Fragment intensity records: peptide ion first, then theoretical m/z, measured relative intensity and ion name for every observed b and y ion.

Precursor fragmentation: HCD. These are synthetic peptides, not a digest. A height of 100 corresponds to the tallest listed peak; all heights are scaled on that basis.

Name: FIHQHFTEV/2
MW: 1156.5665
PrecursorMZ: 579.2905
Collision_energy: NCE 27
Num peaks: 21
118.086 8 y1
247.129 13 y2
261.160 13 b2
332.172 4 b5²⁺
348.177 13 y3
398.219 23 b3
405.706 15 b6²⁺
449.214 53 y7²⁺
456.230 45 b7²⁺
495.245 5 y4
505.756 9 y8²⁺
520.751 100 b8²⁺
526.277 12 b4
632.304 10 y5
663.336 30 b5
760.362 10 y6
810.405 28 b6
897.421 53 y7
911.452 18 b7
1010.505 4 y8
1040.495 13 b8

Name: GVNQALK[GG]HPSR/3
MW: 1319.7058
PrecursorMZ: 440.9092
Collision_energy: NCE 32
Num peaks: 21
157.097 27 b2
175.119 11 y1
180.106 4 y3²⁺
248.635 5 y4²⁺
262.151 7 y2
271.140 9 b3
359.204 100 y3
369.704 16 y5²⁺
399.199 1 b4
426.246 18 y6²⁺
461.764 47 y7²⁺
470.236 1 b5
496.263 84 y4
525.794 14 y8²⁺
573.804 2 b10²⁺
582.815 28 y9²⁺
583.320 18 b6
738.401 41 y5
851.485 32 y6
922.522 42 y7
1050.580 1 y8

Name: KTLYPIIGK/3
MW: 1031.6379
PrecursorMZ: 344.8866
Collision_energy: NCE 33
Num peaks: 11
147.113 31 y1
159.113 3 y3²⁺
204.134 100 y2
230.150 7 b2
264.181 7 y5²⁺
317.218 58 y3
343.234 17 b3
430.302 14 y4
506.297 35 b4
527.355 11 y5
603.350 4 b5

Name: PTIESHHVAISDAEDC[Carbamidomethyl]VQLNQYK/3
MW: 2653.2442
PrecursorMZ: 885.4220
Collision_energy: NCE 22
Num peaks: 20
310.176 50 y2
486.749 50 b9²⁺
543.291 100 b10²⁺
552.278 75 y4
644.320 25 b12²⁺
665.362 50 y5
679.839 50 b13²⁺
744.360 75 b14²⁺
793.420 50 y6
801.873 75 b15²⁺
877.407 50 y15²⁺
881.889 50 b16²⁺
892.489 25 y7
931.423 75 b17²⁺
995.452 75 b18²⁺
1051.994 50 b19²⁺
1052.519 100 y8
1107.516 50 y19²⁺
1167.546 50 y9
1173.045 25 b21²⁺

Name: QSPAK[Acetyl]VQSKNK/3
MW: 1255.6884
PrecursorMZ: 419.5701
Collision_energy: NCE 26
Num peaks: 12
147.113 5 y1
216.098 5 b2
261.156 9 y2
352.208 10 y6²⁺
437.261 12 y7²⁺
472.780 22 y8²⁺
476.283 16 y4
521.306 100 y9²⁺
555.799 4 b10²⁺
564.822 12 y10²⁺
604.341 14 y5
703.410 5 y6

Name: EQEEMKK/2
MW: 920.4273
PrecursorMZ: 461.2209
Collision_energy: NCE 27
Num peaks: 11
147.113 59 y1
258.108 17 b2
275.208 29 y2
387.151 2 b3
396.700 11 y6²⁺
406.248 42 y3
516.194 2 b4
535.291 43 y4
664.333 100 y5
775.329 12 b6
792.392 7 y6

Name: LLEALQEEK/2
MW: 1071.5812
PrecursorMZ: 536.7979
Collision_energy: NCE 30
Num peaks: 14
147.113 5 y1
227.175 33 b2
276.155 5 y2
323.674 1 y5²⁺
356.218 6 b3
359.193 1 y6²⁺
405.198 7 y3
427.255 4 b4
480.256 3 y8²⁺
533.257 11 y4
646.341 17 y5
717.378 34 y6
846.420 100 y7
959.504 22 y8

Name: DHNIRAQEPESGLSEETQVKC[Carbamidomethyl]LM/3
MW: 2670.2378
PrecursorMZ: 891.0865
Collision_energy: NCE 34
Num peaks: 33
150.058 18 y1
253.093 100 b2
263.142 7 y2
367.136 24 b3
418.212 20 b7²⁺
423.173 21 y3
480.220 14 b4
482.733 47 b8²⁺
531.260 12 b9²⁺
551.268 55 y4
569.268 5 y9²⁺
595.781 25 b10²⁺
636.321 14 b5
639.297 25 b11²⁺
650.336 16 y5
667.808 54 b12²⁺
707.358 8 b6
724.350 17 b13²⁺
767.866 13 b14²⁺
778.395 8 y6
832.387 17 b15²⁺
835.417 29 b7
879.443 8 y7
896.908 11 b16²⁺
947.432 18 b17²⁺
964.460 88 b8
1008.485 7 y8
1011.462 13 b18²⁺
1060.996 8 b19²⁺
1096.520 7 y19²⁺
1190.555 21 b10
1224.560 8 y10
1334.608 12 b12

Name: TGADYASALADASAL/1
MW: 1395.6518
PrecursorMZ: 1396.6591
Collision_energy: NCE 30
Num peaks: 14
159.076 11 b2
230.114 17 b3
290.171 4 y3
345.140 83 b4
508.204 56 b5
579.241 73 b6
660.356 7 y7
666.273 36 b7
737.310 100 b8
850.394 63 b9
921.431 27 b10
1036.458 36 b11
1107.495 15 b12
1194.527 4 b13

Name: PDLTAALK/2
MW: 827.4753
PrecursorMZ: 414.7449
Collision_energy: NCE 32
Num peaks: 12
147.113 67 y1
213.087 88 b2
260.197 47 y2
326.171 24 b3
331.234 27 y3
402.271 28 y4
427.219 12 b4
498.256 14 b5
503.319 41 y5
569.293 18 b6
616.403 56 y6
731.430 100 y7